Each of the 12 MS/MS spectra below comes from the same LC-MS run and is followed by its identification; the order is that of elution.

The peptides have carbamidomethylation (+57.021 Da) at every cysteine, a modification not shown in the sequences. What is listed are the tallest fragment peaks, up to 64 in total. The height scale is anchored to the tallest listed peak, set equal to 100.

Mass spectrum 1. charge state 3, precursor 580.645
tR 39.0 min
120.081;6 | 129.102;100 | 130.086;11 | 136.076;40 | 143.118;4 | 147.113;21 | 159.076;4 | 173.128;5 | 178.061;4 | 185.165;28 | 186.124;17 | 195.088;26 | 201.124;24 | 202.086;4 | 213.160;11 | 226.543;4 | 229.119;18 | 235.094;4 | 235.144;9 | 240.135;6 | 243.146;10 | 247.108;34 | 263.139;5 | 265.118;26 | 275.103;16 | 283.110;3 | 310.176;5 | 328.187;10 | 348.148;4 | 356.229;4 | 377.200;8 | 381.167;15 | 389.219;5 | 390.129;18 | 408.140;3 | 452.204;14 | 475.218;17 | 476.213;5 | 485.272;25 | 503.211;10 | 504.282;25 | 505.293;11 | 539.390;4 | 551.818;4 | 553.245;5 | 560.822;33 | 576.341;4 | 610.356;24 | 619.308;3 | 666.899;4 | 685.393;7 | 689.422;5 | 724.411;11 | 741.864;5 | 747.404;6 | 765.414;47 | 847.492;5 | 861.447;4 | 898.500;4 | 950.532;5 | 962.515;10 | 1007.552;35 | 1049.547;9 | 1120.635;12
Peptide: EYDIVIGGKPYKTEK, almost certain
Chemical formula: C80H126N18O25
Backbone bonds with an ion: 10 of 14
Protein: L-glutamate gamma-semialdehyde dehydrogenase (Ferpe_1995, H9UEV0)
Protein positions: 44-58
Species: Fervidobacterium pennivorans
Neutral mass: 1738.913 Da
Ions assigned:
ion	m/z
y1-H2O	129.102
y1-NH3	130.086
Imm-Y	136.076
y1	147.113
IV-CO internal	185.165
GK internal	186.124
DI-CO internal	201.124
IV internal	213.160
DI internal	229.119
GGK internal	243.146
a2	265.118
b2-H2O	275.103
DIV internal	328.187
IGGK internal	356.229
y3	377.200
KPY internal	389.219
b3-H2O	390.129
b3	408.140
b4-H2O	503.211
y9++	504.282
y4	505.293
y10-H2O++	551.818
y10++	560.822
y11++	610.356
PYKTE internal	619.308
y12++	666.899
y13++	724.411
y6-H2O	747.404
y6	765.414
y8	950.532
y9	1007.552
y10	1120.635

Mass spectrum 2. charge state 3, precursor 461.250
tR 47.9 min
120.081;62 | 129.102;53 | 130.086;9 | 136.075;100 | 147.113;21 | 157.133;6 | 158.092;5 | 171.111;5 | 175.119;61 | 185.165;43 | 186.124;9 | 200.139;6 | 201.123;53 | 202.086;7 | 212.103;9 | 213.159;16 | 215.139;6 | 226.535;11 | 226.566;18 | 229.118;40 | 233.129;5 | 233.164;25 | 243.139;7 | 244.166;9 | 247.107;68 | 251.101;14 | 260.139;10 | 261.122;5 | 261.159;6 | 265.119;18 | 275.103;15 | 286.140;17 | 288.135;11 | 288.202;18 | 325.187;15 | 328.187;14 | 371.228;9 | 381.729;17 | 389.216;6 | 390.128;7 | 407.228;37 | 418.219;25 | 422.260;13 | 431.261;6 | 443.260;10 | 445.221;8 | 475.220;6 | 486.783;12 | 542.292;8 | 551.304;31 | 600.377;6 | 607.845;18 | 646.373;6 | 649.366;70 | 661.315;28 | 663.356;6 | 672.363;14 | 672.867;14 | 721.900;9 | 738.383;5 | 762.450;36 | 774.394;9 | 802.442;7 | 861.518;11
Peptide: EYDIVIGGKPYK, highly likely
Chemical formula: C65H100N14O19
Backbone bonds with an ion: 5 of 11
Protein: L-glutamate gamma-semialdehyde dehydrogenase (Ferpe_1995, H9UEV0)
Protein positions: 44-55
Species: Fervidobacterium pennivorans
Neutral mass: 1380.728 Da
Ions assigned:
ion	m/z
y1-H2O	129.102
y1-NH3	130.086
Imm-Y	136.075
y1	147.113
a2	265.119
b2-H2O	275.103
y6++	325.187
DIV internal	328.187
y7++	381.729
y3-H2O	389.216
b3-H2O	390.128
y3	407.228
y8++	431.261
y6	649.366
y7	762.450
y8	861.518

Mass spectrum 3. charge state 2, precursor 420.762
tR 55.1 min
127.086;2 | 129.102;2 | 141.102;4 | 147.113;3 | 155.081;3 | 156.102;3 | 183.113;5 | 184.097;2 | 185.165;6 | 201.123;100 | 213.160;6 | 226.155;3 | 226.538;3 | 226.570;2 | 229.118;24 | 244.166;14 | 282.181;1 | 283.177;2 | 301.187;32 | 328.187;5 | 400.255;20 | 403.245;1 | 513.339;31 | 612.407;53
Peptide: DLVLVGPK, almost certain
Chemical formula: C39H69N9O11
Backbone bonds with an ion: 6 of 7
Protein: Protein translocase subunit SecD (secD, H9UE72)
Protein positions: 175-182
Species: Fervidobacterium pennivorans
Neutral mass: 839.509 Da
Ions assigned:
ion	m/z
GP-CO internal	127.086
y1-H2O	129.102
y1	147.113
GP internal	155.081
LV-CO internal	185.165
a2	201.123
LV internal	213.160
y2-H2O	226.155
b2	229.118
y2	244.166
y3-H2O	283.177
y3	301.187
b3	328.187
y4	400.255
y5	513.339
y6	612.407

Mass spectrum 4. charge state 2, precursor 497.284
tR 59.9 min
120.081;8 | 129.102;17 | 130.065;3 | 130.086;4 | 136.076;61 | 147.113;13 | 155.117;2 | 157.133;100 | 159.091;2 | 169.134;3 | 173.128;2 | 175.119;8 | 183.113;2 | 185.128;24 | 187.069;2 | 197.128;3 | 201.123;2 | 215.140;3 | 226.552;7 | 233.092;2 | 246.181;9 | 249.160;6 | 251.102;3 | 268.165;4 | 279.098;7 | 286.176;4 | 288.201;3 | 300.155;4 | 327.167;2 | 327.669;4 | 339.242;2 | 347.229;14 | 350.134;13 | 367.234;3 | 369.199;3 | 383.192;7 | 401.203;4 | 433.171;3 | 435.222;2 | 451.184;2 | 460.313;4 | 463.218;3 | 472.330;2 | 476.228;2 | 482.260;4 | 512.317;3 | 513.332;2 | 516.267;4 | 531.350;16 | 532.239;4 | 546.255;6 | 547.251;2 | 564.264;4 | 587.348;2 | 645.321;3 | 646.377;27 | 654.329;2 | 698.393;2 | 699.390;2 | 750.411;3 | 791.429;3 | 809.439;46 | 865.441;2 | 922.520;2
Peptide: ALYDALTVK, almost certain
Chemical formula: C46H76N10O14
Backbone bonds with an ion: 8 of 8
Protein: S-layer protein (Ferpe_1133, H9UCJ1)
Protein positions: 163-171
Species: Fervidobacterium pennivorans
Neutral mass: 992.553 Da
Ions assigned:
ion	m/z
y1-H2O	129.102
y1-NH3	130.086
Imm-Y	136.076
y1	147.113
a2	157.133
TV-CO internal	173.128
TV-H2O internal	183.113
b2	185.128
DA internal	187.069
LT-H2O internal	197.128
TV internal	201.123
LT internal	215.140
y2	246.181
YD-CO internal	251.102
ALT-H2O internal	268.165
YD internal	279.098
ALT internal	286.176
DAL internal	300.155
y3	347.229
YDA internal	350.134
DALT internal	401.203
a4	435.222
y4	460.313
b4	463.218
y5	531.350
y6	646.377
y7-H2O	791.429
y7	809.439
y8	922.520

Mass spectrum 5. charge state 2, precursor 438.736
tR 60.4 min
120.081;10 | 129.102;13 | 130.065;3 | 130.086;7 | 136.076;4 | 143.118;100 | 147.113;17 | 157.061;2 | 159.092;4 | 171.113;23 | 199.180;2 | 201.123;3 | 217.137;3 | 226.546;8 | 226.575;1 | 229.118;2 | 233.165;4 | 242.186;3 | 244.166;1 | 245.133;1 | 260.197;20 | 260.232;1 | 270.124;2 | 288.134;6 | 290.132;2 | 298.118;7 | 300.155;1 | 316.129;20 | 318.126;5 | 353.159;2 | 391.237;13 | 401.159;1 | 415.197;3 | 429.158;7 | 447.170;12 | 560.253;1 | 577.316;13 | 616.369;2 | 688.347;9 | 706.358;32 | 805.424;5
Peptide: AVEWMLK, almost certain
Chemical formula: C41H65N9O10S
Backbone bonds with an ion: 6 of 6
Protein: Small ribosomal subunit protein bS16 (rpsP, H9UBZ0)
Protein positions: 55-61
Species: Fervidobacterium pennivorans
Neutral mass: 875.457 Da
Ions assigned:
ion	m/z
y1-H2O	129.102
y1-NH3	130.086
a2	143.118
y1	147.113
Imm-W	159.092
b2	171.113
VE-CO internal	201.123
ML-CO internal	217.137
VE internal	229.118
y2-H2O	242.186
ML internal	245.133
y2	260.197
EW-CO internal	288.134
WM-CO internal	290.132
EW-H2O internal	298.118
b3	300.155
EW internal	316.129
WM internal	318.126
y3	391.237
VEW internal	415.197
EWM-H2O internal	429.158
EWM internal	447.170
EWML internal	560.253
y4	577.316
y5-H2O	688.347
y5	706.358
y6	805.424

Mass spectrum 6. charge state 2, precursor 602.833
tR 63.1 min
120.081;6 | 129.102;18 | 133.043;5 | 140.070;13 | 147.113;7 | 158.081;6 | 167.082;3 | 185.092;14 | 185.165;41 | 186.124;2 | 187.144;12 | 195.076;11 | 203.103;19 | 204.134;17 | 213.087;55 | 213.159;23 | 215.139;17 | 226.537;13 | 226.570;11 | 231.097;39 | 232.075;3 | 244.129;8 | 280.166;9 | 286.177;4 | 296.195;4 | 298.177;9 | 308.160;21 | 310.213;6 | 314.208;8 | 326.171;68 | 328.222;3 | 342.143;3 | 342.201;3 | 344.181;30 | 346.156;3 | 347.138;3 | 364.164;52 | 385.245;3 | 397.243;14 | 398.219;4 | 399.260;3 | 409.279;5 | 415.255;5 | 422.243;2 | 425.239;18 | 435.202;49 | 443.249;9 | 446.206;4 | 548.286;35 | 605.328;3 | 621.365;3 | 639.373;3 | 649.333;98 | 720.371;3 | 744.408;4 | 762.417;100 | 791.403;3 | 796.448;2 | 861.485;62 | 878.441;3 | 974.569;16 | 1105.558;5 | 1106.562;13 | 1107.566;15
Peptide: ETIVITLACGK, almost certain
Chemical formula: C52H93N13O17S
Backbone bonds with an ion: 9 of 10
Protein: Hydroxylamine reductase (hcp, H9UDV4)
Protein positions: 308-318
Species: Fervidobacterium pennivorans
Neutral mass: 1203.651 Da
Ions assigned:
ion	m/z
y1-H2O	129.102
Imm-C(cam)	133.043
y1	147.113
IV-CO internal	185.165
y2-H2O	186.124
TI-CO internal	187.144
a2	203.103
y2	204.134
b2-H2O	213.087
IV internal	213.159
TI internal	215.139
b2	231.097
AC internal	232.075
TLA internal	286.177
TIV-H2O internal	296.195
ITL-H2O internal	310.213
TIV internal	314.208
b3-H2O	326.171
ITL internal	328.222
b3	344.181
y3-H2O	346.156
y3-NH3	347.138
y3	364.164
ITLA internal	399.260
a4	415.255
y8-H2O++	422.243
b4-H2O	425.239
y4	435.202
b4	443.249
TLAC internal	446.206
y5	548.286
b6-H2O	639.373
y6	649.333
y7-H2O	744.408
y7	762.417
y8	861.485
y9	974.569

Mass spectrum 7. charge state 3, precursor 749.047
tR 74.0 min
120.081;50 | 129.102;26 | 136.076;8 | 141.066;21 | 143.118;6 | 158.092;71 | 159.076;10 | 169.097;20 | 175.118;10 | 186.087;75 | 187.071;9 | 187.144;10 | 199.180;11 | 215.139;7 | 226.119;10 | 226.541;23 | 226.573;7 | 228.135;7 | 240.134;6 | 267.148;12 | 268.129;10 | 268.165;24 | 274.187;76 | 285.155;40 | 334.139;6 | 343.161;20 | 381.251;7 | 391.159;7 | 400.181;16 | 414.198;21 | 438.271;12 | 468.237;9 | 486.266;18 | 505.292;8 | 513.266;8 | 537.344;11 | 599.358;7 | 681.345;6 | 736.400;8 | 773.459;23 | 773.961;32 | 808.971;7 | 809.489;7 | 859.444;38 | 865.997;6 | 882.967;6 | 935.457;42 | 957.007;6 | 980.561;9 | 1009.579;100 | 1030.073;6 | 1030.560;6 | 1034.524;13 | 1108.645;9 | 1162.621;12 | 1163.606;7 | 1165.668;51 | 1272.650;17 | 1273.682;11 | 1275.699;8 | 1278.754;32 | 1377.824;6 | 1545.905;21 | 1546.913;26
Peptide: GEFFNEFVIKVPENYREK, highly likely
Chemical formula: C105H153N25O30
Backbone bonds with an ion: 7 of 17
Protein: Probable glycine dehydrogenase (decarboxylating) subunit 1 (gcvPA, H9UCE7)
Protein positions: 379-396
Species: Fervidobacterium pennivorans
Neutral mass: 2244.119 Da
Ions assigned:
ion	m/z
Imm-F	120.081
y1-H2O	129.102
Imm-Y	136.076
a2	159.076
b2	187.071
b3	334.139
y7++	468.237
y14++	882.967
y7	935.457
y8	1034.524
y9	1162.621
y10	1275.699
Likely also present: NAVDLNAPAVIGVPANKLPDVR (3+, m/z 748.42): y1 175.118, b2 186.087, y2 274.187, b3 285.155, b4 400.181, y4 486.266, b5 513.266, y9 1009.579, y10 1108.645, y11 1165.668, y12 1278.754, y13 1377.824, y15 1545.905

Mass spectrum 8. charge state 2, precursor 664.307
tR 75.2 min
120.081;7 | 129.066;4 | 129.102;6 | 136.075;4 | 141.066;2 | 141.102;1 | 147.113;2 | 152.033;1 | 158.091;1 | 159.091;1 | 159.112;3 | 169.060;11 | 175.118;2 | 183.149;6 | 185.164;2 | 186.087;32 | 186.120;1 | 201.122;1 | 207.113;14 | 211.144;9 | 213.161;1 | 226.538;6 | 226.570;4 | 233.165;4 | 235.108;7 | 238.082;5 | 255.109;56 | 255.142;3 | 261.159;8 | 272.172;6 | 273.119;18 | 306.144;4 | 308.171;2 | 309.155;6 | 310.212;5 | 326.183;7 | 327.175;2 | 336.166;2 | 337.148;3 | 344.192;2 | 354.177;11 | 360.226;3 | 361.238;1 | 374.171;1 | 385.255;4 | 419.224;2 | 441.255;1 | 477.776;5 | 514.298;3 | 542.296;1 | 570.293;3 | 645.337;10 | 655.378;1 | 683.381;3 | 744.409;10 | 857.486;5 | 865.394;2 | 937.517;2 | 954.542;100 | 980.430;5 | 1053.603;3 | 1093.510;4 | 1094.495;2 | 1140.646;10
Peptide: SFLDEEMDTIK, highly likely
Chemical formula: C57H90N12O22S
Backbone bonds with an ion: 5 of 10
Protein: Domain HDIG-containing protein (Ferpe_1607, H9UDS3)
Protein positions: 164-174
Species: Fervidobacterium pennivorans
Neutral mass: 1326.599 Da
Ions assigned:
ion	m/z
Imm-F	120.081
y1-H2O	129.102
y1	147.113
a2	207.113
b2	235.108
y3	361.238
y7	865.394
y8	980.430
y9	1093.510
Likely also present: GQSVPLVMELPR (2+, m/z 663.36): y1 175.118, b2 186.087, y2 272.172, b3 273.119, y3 385.255, y4 514.298, y5 645.337, y6 744.409, y7 857.486, y8 954.542, y10 1140.646

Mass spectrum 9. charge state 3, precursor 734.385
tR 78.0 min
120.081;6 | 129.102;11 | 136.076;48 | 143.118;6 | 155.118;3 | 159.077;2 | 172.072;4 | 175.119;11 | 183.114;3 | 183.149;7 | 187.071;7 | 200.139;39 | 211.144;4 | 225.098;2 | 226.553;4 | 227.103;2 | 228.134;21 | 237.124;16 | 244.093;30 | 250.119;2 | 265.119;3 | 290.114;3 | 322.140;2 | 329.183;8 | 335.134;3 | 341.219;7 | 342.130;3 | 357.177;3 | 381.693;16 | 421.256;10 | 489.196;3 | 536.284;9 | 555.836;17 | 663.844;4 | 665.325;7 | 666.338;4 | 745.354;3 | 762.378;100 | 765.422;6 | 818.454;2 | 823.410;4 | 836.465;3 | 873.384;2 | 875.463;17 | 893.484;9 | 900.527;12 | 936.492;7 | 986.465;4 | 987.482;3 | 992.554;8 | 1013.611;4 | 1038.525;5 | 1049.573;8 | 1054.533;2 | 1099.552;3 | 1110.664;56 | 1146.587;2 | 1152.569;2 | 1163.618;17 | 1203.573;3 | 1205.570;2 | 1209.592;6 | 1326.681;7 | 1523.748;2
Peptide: NIILSHSAGVGNYLPEDFVR, almost certain
Chemical formula: C99H153N27O30
Backbone bonds with an ion: 15 of 19
Protein: Histidine ammonia-lyase (Ferpe_0368, H9UAG5)
Protein positions: 87-106
Species: Fervidobacterium pennivorans
Neutral mass: 2200.133 Da
Ions assigned:
ion	m/z
Imm-F	120.081
Imm-Y	136.076
SA internal	159.077
GN internal	172.072
y1	175.119
LP-CO internal	183.149
a2	200.139
LP internal	211.144
SH internal	225.098
PE internal	227.103
b2	228.134
GNY internal	335.134
b3	341.219
PED internal	342.130
y6++	381.693
y3	421.256
PEDF internal	489.196
y4	536.284
b13++	663.844
y5	665.325
y6-NH3	745.354
y6	762.378
b7	765.422
b8-H2O	818.454
b8	836.465
y7	875.463
b9	893.484
b10	992.554
y8	1038.525
b11	1049.573
b12-NH3	1146.587
y9	1152.569
b12	1163.618
y10	1209.592
b13	1326.681
y14	1523.748

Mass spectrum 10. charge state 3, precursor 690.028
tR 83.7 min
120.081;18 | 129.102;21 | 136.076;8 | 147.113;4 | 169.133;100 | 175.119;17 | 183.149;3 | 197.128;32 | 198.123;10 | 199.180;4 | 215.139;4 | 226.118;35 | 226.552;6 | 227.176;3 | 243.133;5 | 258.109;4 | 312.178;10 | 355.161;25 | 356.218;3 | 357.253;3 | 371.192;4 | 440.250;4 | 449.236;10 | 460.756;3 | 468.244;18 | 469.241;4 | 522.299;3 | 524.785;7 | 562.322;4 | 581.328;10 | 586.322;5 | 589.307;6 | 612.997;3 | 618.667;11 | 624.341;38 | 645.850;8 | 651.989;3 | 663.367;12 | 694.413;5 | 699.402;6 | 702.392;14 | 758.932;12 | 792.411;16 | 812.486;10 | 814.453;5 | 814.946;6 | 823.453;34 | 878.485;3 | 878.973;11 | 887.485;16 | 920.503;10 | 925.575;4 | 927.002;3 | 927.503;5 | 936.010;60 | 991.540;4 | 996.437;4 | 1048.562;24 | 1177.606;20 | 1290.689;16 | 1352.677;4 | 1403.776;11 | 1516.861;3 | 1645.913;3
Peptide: KEEGAFGYNFIIVENPIK, highly likely
Chemical formula: C97H146N22O28
Backbone bonds with an ion: 6 of 17
Protein: ABC-type transport system, involved in lipoprotein release, permease component (Ferpe_0099, H9U9R8)
Protein positions: 550-567
Species: Fervidobacterium pennivorans
Neutral mass: 2067.062 Da
Ions assigned:
ion	m/z
Imm-F	120.081
y1-H2O	129.102
Imm-Y	136.076
y1	147.113
y3	357.253
y6	699.402
y7	812.486
y8	925.575
b9	996.437

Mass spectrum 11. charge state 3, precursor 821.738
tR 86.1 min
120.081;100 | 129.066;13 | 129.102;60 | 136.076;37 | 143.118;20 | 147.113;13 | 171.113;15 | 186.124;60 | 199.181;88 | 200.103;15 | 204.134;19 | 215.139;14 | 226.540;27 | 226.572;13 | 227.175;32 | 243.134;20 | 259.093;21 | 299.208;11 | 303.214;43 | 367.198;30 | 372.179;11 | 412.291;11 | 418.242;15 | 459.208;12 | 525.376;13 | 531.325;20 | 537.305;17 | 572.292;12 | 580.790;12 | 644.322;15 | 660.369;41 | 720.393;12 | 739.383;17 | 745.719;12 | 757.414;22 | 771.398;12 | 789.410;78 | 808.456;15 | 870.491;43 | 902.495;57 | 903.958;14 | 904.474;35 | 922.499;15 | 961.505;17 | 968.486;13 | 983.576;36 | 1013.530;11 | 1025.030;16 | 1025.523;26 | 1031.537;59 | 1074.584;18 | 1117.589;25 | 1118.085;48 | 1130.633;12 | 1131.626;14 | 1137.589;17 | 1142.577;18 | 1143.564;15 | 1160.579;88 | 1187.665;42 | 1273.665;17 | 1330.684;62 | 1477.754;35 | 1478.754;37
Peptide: GAAYTTVGNVMNFSQNGTLGIYGK, highly likely
Chemical formula: C108H167N29O35S
Backbone bonds with an ion: 9 of 23
Protein: Outer membrane protein beta-barrel domain-containing protein (Ferpe_0628, H9UB64)
Protein positions: 88-111
Species: Fervidobacterium pennivorans
Neutral mass: 2462.192 Da
Ions assigned:
ion	m/z
Imm-F	120.081
b2	129.066
y1-H2O	129.102
Imm-Y	136.076
y1	147.113
y2-H2O	186.124
b3	200.103
y2	204.134
y3	367.198
y5	537.305
y8	808.456
y9	922.499
y11	1137.589
Likely also present: IIGKLESEIFGIEEIEEIDRK (3+, m/z 820.78): b2 227.175, y2 303.214, b4 412.291, y3 418.242, b5 525.376, y4 531.325, y5 660.369, y6 789.410, b8 870.491, y7 902.495, b9 983.576, y8 1031.537, y9 1160.579, b11 1187.665, y10 1273.665, y11 1330.684, y12 1477.754

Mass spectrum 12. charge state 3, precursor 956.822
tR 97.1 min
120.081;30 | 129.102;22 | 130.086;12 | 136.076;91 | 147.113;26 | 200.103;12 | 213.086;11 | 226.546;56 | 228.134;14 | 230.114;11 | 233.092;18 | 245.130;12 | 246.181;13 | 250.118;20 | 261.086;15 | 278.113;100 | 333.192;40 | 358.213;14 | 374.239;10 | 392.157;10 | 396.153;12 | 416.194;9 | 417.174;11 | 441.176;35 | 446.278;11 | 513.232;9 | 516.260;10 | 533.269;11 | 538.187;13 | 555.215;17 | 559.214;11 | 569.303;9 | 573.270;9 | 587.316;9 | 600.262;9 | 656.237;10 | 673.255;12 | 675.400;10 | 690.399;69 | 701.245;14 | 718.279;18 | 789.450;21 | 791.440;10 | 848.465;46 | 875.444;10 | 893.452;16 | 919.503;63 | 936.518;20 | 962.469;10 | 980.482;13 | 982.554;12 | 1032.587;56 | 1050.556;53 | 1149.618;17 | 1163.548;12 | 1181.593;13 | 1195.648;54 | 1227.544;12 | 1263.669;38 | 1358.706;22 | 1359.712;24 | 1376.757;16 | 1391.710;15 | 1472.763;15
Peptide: QASFVGFGVSPDATQLNVNFNSTLQVK, almost certain
Chemical formula: C128H198N34O41
Backbone bonds with an ion: 14 of 26
Protein: Fervidolysin (fls, Q93LQ6)
Protein positions: 563-589
Species: Fervidobacterium pennivorans
Neutral mass: 2867.444 Da
Ions assigned:
ion	m/z
Imm-F	120.081
y1-H2O	129.102
y1-NH3	130.086
y1	147.113
b2	200.103
y2	246.181
y3	374.239
b4-H2O	416.194
b4-NH3	417.174
PDATQ internal	513.232
b5	533.269
b6-NH3	573.270
y6	675.400
y7	789.450
b9-H2O	875.444
b9	893.452
y8	936.518
b10-H2O	962.469
b10	980.482
y9	1050.556
y10	1149.618
y11	1263.669
y12-NH3	1359.712
y12	1376.757
Likely also present: YNYNYYLAGTPFIWK (2+, m/z 956.97): b2 278.113, y2 333.192, b3 441.176, y3 446.278, y5 690.399, b5 718.279, y6 791.440, y7 848.465, y8 919.503, y9 1032.587, y10 1195.648, y11 1358.706, y12 1472.763

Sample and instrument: Sample organism: Fervidobacterium pennivorans DSM 9078. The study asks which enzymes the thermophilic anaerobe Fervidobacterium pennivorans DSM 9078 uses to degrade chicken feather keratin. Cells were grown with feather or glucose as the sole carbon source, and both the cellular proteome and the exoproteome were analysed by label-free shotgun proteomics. Sample conditions: strain: DSM 9078; genome: CP003260. Digestion was done with trypsin. Acquisition was done on Orbitrap Exploris 480.